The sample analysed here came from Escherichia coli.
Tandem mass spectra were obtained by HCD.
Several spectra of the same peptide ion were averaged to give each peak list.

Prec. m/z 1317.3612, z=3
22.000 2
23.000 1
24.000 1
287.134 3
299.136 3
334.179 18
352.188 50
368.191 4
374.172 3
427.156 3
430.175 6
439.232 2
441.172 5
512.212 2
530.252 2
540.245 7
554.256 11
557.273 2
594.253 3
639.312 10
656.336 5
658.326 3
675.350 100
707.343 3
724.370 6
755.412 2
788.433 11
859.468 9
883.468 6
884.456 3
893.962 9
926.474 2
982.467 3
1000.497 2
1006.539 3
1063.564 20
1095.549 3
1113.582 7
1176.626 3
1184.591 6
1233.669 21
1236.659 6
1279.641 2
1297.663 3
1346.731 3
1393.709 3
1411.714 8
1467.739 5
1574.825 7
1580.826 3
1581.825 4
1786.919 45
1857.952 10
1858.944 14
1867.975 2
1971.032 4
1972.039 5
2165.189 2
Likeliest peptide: GNSGGALVNLN(+0.98)GELIGINTAILAPDGGNIGIGFAIPSNMVK
Chance of being right: 0.80
Alternatives: GNSGGALVN(+0.98)LNGELIGINTAILAPDGGNIGIGFAIPSNMVK 0.05
Fragment matches under the best match:
22.000 2 unassigned
23.000 1 unassigned
24.000 1 unassigned
287.134 3 NTA internal
299.136 3 PSN internal
334.179 18 unassigned
352.188 50 unassigned
368.191 4 unassigned
374.172 3 unassigned
427.156 3 b6-NH3
430.175 6 PSNM internal
439.232 2 unassigned
441.172 5 PDGGN internal
512.212 2 unassigned
530.252 2 unassigned
540.245 7 b7-NH3
554.256 11 PDGGNI internal
557.273 2 b7
594.253 3 unassigned
639.312 10 b8-NH3
656.336 5 b8
658.326 3 y6-NH3
675.350 100 y6
707.343 3 unassigned
724.370 6 unassigned
755.412 2 unassigned
788.433 11 y7
859.468 9 y8
883.468 6 b10
884.456 3 unassigned
893.962 9 y18++
926.474 2 unassigned
982.467 3 unassigned
1000.497 2 unassigned
1006.539 3 y9
1063.564 20 y10
1095.549 3 unassigned
1113.582 7 unassigned
1176.626 3 y11
1184.591 6 unassigned
1233.669 21 y12
1236.659 6 unassigned
1279.641 2 b14-H2O
1297.663 3 unassigned
1346.731 3 y13
1393.709 3 b15-NH3
1411.714 8 unassigned
1467.739 5 b16
1574.825 7 y16
1580.826 3 b17
1581.825 4 y32-H2O++
1786.919 45 y18
1857.952 10 y19
1858.944 14 y19 isotope
1867.975 2 unassigned
1971.032 4 y20
1972.039 5 y20 isotope
2165.189 2 unassigned